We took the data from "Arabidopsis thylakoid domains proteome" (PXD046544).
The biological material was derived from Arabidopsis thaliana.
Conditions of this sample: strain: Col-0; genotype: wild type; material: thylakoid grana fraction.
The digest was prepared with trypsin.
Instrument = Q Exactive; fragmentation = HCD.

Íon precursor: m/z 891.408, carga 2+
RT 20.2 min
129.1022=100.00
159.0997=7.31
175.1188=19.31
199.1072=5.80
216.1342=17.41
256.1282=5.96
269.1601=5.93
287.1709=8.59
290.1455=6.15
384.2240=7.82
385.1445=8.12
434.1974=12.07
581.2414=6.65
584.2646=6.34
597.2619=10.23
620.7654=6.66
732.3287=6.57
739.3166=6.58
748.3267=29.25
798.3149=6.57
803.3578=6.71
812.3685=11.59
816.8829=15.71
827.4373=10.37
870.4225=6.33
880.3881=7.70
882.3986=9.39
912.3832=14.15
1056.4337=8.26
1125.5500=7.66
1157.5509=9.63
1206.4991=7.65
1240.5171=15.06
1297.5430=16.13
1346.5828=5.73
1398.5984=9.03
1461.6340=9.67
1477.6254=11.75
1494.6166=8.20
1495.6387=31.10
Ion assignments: 175.1188 [y1 +R] | 290.1455 [y2 +D] | 434.1974 [y4 +GS] | 597.2619 [y5 +Y] | 912.3832 [y7 +PW[Dioxidation]] | 1056.4337 [y9 +GS] | 1240.5171 [y11 +PS] | 620.7654 [y11^2] | 1297.5430 [y12 +G] | 1398.5984 [y13 +T] | 1495.6387 [y14 +P] | 748.3267 [y14^2] | 812.3685 [y15^2 +K] | 287.1709 [b3 +ASK] | 384.2240 [b4 +P] | 870.4225 [b10] | 798.3149 [y6-17] | 1477.6254 [y14-18] | 739.3166 [y14-18^2] | 803.3578 [y15-18^2] | 269.1601 [b3-18] | 882.3986 [prec-18^2] | 199.1072 [PT internal] | 216.1342 [SK internal] | 256.1282 [PTG internal]
Best candidate: ASKPTGPSGSPW[Dioxidation]YGSDR
Confidence: 90%
Could also be: n/a
Modifications: dioxidation on W12
Monoisotopic mass: 1780.8016 Da
Matched intensity: 57%
Backbone bonds with an ion: 11 of 16
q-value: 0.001